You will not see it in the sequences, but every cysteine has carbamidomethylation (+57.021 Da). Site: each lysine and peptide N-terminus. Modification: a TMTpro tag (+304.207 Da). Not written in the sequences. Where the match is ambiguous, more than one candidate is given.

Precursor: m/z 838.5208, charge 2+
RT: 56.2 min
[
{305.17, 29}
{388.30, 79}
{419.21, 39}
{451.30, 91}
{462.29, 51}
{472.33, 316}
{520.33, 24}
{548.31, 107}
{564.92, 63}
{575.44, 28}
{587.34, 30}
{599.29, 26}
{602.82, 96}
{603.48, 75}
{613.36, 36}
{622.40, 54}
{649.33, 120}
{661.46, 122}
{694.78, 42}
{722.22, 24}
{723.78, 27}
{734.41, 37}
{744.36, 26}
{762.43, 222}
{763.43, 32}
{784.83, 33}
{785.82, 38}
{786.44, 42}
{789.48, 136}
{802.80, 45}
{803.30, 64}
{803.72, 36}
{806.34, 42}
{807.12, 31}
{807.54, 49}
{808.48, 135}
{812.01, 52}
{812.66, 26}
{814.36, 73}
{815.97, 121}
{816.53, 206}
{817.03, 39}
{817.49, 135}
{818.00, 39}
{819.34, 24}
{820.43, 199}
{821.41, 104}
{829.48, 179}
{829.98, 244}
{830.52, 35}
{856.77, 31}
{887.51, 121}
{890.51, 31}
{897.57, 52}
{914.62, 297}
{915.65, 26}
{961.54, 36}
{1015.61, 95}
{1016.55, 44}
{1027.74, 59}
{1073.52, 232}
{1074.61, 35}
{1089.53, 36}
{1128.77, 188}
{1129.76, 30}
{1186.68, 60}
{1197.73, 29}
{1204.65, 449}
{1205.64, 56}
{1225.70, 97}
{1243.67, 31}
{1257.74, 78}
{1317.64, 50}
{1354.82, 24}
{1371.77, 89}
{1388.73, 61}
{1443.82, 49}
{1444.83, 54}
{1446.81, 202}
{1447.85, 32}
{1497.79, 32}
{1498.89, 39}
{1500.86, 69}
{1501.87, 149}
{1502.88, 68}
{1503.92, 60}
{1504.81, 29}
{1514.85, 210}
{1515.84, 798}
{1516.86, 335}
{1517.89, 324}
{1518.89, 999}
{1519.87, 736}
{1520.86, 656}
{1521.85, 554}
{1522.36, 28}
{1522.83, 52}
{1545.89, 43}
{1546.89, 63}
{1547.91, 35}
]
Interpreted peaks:
451.30	y1 +K
661.46	y3 +PI
914.62	y5 +PR
1027.74	y6 +I
1128.77	y7 +T
564.92	y7++
1257.74	y8 +E
419.21	b1 +N
548.31	b2 +E
649.33	b3 +T
762.43	b4 +I
1015.61	b6 +PR
1225.70	b8 +PI
897.57	y5-NH3
744.36	b4-H2O
520.33	a2
734.41	a4
1197.73	a8
829.48	precursor-H2O++
763.43	b4 13C
915.65	y5 13C
1016.55	b6 13C
1129.76	y7 13C
Possible identities:
  NETIPRPIK (prob. 0.90)
PTMs: only the fixed ones; Elemental formula: C63[13C]14H132N16[15N]4O20; Share of listed intensity explained: 17%; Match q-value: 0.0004; Source protein: DNA-directed RNA polymerase subunit beta' (rpoC, A0ABY3WDV2); Location: 829-837; Neutral mass: 1675.027 Da; Order not fixed by the main ion series: P5-R6, P7-I8

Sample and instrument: Sample origin: Streptomyces formicae. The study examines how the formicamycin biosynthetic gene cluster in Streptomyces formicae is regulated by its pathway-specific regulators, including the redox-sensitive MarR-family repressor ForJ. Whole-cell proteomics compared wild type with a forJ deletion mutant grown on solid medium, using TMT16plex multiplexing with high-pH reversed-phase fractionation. Recorded for this sample: material: whole-cell biomass; medium: SFM agar; time: 5 days growth. Cleavage enzyme: trypsin. Fragmentation by CID; spectra measured on Orbitrap Eclipse. Fragment masses are of low resolution, good to about 0.5 m/z.